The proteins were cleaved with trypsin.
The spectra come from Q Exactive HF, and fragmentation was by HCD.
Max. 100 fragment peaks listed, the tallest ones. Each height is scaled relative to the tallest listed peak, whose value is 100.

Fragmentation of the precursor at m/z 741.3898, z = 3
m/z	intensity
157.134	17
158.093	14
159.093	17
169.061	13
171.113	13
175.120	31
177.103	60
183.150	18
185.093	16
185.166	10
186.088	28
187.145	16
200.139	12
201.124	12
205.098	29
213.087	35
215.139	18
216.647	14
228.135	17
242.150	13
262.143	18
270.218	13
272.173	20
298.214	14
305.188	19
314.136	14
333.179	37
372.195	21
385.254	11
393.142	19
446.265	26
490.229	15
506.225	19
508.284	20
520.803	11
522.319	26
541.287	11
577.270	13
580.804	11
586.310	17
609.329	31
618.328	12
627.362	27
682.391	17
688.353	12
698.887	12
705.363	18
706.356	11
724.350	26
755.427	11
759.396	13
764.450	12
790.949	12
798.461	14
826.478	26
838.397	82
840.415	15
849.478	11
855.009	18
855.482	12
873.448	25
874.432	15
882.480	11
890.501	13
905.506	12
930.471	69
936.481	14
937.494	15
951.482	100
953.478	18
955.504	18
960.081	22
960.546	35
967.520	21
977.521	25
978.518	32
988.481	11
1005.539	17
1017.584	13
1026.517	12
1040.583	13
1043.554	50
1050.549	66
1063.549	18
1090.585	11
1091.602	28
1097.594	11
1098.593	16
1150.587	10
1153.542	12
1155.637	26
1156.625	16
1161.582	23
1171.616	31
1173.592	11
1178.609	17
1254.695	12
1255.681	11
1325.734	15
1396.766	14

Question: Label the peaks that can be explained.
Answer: 175.12 y1, 272.17 y2, 385.25 y3, 522.32 y4, 764.45 y6, 1040.58 y8, 520.80 y8²⁺, 1155.64 y9, 1254.70 y10, 1325.73 y11, 1396.77 y12, 698.89 y12²⁺, 755.43 y13²⁺, 790.95 y14²⁺, 826.48 y15²⁺, 890.50 y16²⁺, 1005.54 y18²⁺, 213.09 b2, 314.14 b3, 158.09 y1-NH3, 185.09 a2

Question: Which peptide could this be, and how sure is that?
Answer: PDTEQAALAAVDYINKHLPR
Posterior probability: 99%
Probably co-isolated: GFGDLKSPAGLQVLNDYLADK, charge 3, m/z 741.05; its peaks: 205.10 b2, 333.18 y3, 490.23 b5, 609.33 y5, 618.33 b6, 724.35 y6, 838.40 y7, 873.45 b9, 930.47 b10, 951.48 y8, 1043.55 b11, 1050.55 y9, 1171.62 b12, 1178.61 y10